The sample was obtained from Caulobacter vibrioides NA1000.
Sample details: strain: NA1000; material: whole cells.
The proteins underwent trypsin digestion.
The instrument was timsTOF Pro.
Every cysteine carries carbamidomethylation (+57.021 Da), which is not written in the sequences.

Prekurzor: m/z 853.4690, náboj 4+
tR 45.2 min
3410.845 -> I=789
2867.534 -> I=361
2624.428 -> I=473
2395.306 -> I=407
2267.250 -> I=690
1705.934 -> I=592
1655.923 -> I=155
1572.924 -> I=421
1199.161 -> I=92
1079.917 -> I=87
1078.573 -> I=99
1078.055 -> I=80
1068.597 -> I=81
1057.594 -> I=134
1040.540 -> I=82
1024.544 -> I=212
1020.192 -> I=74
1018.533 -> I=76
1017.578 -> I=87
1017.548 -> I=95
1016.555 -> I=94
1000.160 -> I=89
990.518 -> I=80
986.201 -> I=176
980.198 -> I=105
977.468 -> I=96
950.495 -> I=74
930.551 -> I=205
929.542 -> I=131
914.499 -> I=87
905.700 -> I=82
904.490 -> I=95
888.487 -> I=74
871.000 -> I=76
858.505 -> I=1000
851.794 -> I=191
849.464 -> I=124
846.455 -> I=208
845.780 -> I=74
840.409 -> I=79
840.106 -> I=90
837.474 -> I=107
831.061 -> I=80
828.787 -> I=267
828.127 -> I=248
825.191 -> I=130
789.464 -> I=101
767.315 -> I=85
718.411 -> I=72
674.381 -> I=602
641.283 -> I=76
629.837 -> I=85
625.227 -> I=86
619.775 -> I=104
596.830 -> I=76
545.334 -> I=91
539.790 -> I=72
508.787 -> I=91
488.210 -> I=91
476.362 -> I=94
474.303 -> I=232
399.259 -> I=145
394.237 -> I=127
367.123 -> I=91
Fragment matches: 474.303: y4+, 545.334: y5+ +A, 674.381: y6+ +E, 394.237: y7++ +L, 858.505: y8+ +A, 929.542: y9+ +A, 1016.555: y10+ +S, 508.787: y10++, 629.837: y12++ +NQ, 1078.573: b10+, 539.790: b10++, 718.411: b21+++, 2267.250: b22+ +N, 2395.306: b23+ +Q, 828.127: b24+++ +S, 851.794: b25+++ +A, 2624.428: b26+ +A, 1017.548: b30+++, 904.490: b17-NH3++, 1068.597: b21-NH3++, 1705.934: parent++, 3410.845: parent+
Peptide: IKVDPAPDEILLKPHASGLSANQSAALEALVSR [probable]
PTMs: none | Formula: C150H252N42O48 | Mass error: -2.9 ppm | Share of listed intensity explained: 55% | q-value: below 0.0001 | From protein: Pilus assembly protein CpaD (cpaD, A0A0H3CB87) | Protein's organism: Caulobacter vibrioides | Precursor neutral mass: 3409.847 Da